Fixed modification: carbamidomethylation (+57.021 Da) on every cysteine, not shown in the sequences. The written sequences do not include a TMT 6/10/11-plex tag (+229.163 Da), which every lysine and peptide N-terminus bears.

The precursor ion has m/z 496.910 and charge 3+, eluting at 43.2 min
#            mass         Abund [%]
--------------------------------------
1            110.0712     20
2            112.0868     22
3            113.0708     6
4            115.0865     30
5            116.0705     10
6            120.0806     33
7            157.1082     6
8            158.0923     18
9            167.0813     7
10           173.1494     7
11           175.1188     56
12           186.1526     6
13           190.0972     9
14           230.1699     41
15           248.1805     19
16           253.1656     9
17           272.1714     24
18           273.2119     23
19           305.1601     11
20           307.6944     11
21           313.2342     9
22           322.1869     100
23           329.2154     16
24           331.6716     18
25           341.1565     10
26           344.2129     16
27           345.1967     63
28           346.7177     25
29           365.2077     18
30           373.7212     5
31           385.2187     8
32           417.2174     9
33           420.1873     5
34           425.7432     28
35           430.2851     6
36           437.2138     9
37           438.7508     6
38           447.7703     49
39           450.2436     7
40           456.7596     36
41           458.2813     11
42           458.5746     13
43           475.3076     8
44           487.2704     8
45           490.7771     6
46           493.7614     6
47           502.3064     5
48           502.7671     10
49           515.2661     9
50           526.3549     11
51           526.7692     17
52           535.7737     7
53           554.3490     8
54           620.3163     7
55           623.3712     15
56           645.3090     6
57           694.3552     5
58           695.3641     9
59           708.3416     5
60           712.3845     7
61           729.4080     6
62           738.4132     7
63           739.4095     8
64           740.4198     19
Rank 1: DLRDS[Phospho]RDFR
Confidence: 99%
Close rivals: nothing close
PTMs: phosphorylation on S5 | Formula: C56[13C]4H99N19[15N]O22P | Intensity explained: 44% | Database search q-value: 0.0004 | Protein match: Nuclear receptor coactivator 5 (NCOA5, Q9HCD5) | Taxon: Homo sapiens
Assigned peaks:
mz,ion
175.1188,y1
322.1869,y2
437.2138,y3
345.1967,b1
458.2813,b2
307.6944,b3²⁺
729.4080,b4
365.2077,b4²⁺
157.1082,y1-H2O
158.0923,y1-NH3
305.1601,y2-NH3
420.1873,y3-NH3
331.6716,y5-H3PO4²⁺
712.3845,b4-NH3
430.2851,a2
385.2187,internal-LRD
112.0868,imm(R-NH3)
120.0806,imm(F)
230.1699,tag ion

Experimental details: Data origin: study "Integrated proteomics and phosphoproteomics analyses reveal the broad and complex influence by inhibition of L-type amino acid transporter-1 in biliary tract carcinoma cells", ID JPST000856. Organism of origin: Homo sapiens. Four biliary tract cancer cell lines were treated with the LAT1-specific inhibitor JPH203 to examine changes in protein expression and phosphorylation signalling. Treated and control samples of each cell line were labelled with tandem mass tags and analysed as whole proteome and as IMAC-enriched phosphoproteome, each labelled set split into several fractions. Recorded for this sample: strain: HuCCT1; material: biliary tract cancer cells; extract: IMAC phosphopeptide enrichment. Digestion protease: trypsin. Instrument = Q Exactive.